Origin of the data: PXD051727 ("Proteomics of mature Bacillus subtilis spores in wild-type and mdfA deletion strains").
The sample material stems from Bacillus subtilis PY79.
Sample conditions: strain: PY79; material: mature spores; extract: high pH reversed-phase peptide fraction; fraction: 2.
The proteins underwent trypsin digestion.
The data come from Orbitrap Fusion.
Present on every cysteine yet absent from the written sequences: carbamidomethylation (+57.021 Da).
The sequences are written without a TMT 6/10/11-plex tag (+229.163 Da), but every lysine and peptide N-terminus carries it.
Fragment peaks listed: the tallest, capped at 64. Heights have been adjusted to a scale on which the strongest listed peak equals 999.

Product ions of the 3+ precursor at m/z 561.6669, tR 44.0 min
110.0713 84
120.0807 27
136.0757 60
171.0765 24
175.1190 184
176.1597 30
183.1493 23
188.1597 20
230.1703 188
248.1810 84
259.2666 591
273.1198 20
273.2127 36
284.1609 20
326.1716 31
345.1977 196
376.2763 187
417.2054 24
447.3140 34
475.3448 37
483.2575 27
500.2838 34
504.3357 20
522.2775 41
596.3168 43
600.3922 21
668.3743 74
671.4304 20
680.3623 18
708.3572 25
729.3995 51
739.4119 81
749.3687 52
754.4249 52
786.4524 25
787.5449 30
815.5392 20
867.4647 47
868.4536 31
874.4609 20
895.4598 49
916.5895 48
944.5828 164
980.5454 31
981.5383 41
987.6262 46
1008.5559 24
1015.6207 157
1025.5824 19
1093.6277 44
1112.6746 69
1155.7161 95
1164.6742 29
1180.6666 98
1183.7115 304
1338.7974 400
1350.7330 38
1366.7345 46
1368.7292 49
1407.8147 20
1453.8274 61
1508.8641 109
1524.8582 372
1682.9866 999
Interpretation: N(deam)KLEAPAPIDR
Probability correct: 99%
Alternative assignments: n/a
Modifications: deamidation on N1
Molecular formula: C69[13C]8H129N17[15N]2O22
Monoisotopic mass: 1681.9769 Da
Error: +1.2 ppm
Cleavages seen: 8 of 10
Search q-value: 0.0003
Protein: Glutamine synthetase (glnA, P12425)
Residues: 360-370
Observed mass: 1681.979 Da
Residues whose order the peaks leave open: P8-D10
Assigned peaks: 175.1190 -> y1 | 230.1703 -> whole tag | 273.1198 -> y2-NH3 | 326.1716 -> internal PID | 345.1977 -> b1 | 483.2575 -> y4-NH3 | 500.2838 -> y4 | 600.3922 -> internal KLE | 668.3743 -> y6 | 671.4304 -> internal KLEA | 739.4119 -> y7 | 787.5449 -> a3 | 815.5392 -> b3 | 868.4536 -> y8 | 916.5895 -> a4 | 944.5828 -> b4 | 981.5383 -> y9 | 987.6262 -> a5 | 1015.6207 -> b5 | 1112.6746 -> b6 | 1155.7161 -> a7 | 1183.7115 -> b7 | 1338.7974 -> y10 | 1508.8641 -> b10 | 1682.9866 -> prec